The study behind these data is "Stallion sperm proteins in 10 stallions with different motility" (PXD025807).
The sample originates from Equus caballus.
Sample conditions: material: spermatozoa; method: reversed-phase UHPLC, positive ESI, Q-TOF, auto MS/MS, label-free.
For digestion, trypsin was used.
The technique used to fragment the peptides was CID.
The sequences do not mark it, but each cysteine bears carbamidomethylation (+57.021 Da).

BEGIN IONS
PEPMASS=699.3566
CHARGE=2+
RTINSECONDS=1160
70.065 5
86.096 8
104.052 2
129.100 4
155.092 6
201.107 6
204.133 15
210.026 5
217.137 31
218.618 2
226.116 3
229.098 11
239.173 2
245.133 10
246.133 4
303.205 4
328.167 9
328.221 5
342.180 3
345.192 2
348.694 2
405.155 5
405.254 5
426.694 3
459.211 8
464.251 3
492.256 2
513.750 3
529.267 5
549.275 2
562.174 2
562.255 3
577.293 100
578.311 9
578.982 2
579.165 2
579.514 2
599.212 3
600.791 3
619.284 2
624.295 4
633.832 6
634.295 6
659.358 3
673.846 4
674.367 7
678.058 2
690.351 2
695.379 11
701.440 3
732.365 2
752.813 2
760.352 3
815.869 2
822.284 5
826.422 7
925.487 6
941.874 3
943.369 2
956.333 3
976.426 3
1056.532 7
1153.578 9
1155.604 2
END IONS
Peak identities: {"Imm-P": 70.07, "Imm-L/I": 86.10, "Imm-M": 104.05, "y1-H2O": 129.10, "internal PM-CO": 201.11, "y2": 204.13, "a2": 217.14, "internal PM": 229.10, "b2": 245.13, "y3": 303.21, "internal PMV": 328.17, "b3": 342.18, "internal PHTVG": 492.26, "y11++": 577.29, "y12++": 633.83, "precursor-H2O++": 690.35, "y7": 695.38, "b7": 760.35, "y8": 826.42, "y9": 925.49, "y10": 1056.53, "y11": 1153.58}
First choice: MLPMVMGPHTVGK
Chance of being right: 99%
Mods: none
Formula: C61H104N16O15S3
Explained intensity: 64%
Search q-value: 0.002
Organism: Equus caballus